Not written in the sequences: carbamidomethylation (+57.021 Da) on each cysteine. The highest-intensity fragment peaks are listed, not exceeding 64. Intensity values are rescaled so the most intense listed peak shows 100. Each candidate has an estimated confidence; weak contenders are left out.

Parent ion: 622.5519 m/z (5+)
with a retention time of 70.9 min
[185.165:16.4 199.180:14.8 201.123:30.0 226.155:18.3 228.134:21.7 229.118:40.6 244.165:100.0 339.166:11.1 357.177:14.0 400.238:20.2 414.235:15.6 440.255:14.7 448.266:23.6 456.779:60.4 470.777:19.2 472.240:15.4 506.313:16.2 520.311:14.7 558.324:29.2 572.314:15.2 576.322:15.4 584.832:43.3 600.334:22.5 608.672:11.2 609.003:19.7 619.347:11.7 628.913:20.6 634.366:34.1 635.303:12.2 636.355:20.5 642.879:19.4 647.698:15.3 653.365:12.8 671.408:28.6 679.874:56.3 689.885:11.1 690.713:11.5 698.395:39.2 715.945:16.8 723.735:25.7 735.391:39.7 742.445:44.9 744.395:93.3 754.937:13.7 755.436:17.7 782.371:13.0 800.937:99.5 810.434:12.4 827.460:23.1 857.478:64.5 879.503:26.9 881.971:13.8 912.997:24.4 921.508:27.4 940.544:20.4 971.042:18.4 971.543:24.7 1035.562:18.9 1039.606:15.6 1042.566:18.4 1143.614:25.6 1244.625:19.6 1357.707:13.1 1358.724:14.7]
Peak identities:
201.123  int. LS
226.155  y2-H2O
228.134  int. NL
229.118  int. LD
244.165  y2
339.166  int. EVQ-H2O
357.177  int. EVQ
414.235  b7++
440.255  y8++
470.777  b8++
472.240  b4
520.311  b9++
558.324  y5
572.314  y10++
576.322  b10-NH3++
584.832  b10++
600.334  b5
634.366  b11++
636.355  y11++
647.698  y17+++
671.408  y6
679.874  y12++
689.885  b12-NH3++
690.713  y18+++
698.395  b12++
723.735  y19+++
735.391  y13-H2O++
742.445  y7
744.395  y13++
754.937  b13++
755.436  b13++ isotope
800.937  y14++
810.434  b7-NH3
827.460  b7
857.478  y15++
879.503  y8
912.997  y16-NH3++
921.508  y16++
940.544  b8
971.042  y17++
971.543  y17++ isotope
1035.562  y18++
1039.606  b9
1042.566  y9
1143.614  y10
Best match: KLDDKNLLVEVQLLESKTYHALSNLPK
Probability correct: 0.99
Mods: none | Chemical formula: C140H234N36O43 | Calculated monoisotopic mass: 3107.7231 Da | Cleavages seen: 19 of 26 | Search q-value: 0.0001 | Source protein: 26S proteasome non-ATPase regulatory subunit 11 (Rpn6, Q7KLV9) | Observed mass: 3107.723 Da | Order not fixed by the main ion series: K1-D4, N6-L7, S23-L25, P26-K27

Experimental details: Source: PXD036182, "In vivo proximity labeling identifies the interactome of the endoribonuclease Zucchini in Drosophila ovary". Material from Drosophila melanogaster was analysed. Ovaries lysed in SDS, acetone precipitated, urea denatured, reduced, alkylated, trypsin digested; biotinylated peptides enriched on streptavidin beads and eluted with acetonitrile/TFA; label-free LC-MS/MS on Orbitrap Eclipse. Experimental condition: material: ovary; genotype: transgenic Zucchini-TurboID; treatment: bait: Zucchini-TurboID; extract: streptavidin-enriched biotinylated peptides. Proteins were proteolysed with trypsin. How were the spectra acquired? On Orbitrap Eclipse, using HCD.